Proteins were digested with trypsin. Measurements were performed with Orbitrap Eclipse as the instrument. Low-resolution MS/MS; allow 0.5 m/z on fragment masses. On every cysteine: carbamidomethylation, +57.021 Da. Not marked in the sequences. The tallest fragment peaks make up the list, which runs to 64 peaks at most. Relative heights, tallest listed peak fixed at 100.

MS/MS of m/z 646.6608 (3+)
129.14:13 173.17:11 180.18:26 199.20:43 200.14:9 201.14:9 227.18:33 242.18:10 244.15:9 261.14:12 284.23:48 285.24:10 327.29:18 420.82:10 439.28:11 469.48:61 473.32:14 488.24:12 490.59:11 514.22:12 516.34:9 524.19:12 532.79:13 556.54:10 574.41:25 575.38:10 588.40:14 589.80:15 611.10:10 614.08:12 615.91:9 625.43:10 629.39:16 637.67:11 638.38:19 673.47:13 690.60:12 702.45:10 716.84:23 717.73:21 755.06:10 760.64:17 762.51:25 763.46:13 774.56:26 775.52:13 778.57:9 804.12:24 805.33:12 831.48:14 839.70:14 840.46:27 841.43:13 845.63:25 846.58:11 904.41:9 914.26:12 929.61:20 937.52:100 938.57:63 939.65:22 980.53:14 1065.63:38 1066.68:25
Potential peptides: {"IM(+15.99)ASSPDM(+15.99)DLATVSALRK": "confident"}
Modifications: oxidation on M2 and oxidation on M8; Elemental formula: C80H140N22O29S2; Calculated monoisotopic mass: 1936.9598 Da; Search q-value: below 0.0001; Neutral mass: 1936.961 Da
Assigned peaks:
m/z 129.14: y1-H2O
m/z 261.14: b2
m/z 469.48: y4-H2O
m/z 488.24: b5-H2O
m/z 574.41: y5
m/z 575.38: y5 13C
m/z 611.10: y11++
m/z 673.47: y6
m/z 760.64: y14++
m/z 774.56: y7
m/z 775.52: y7 13C
m/z 804.12: y15++
m/z 839.70: y16++
m/z 845.63: y8
m/z 846.58: y8 13C
m/z 980.53: b9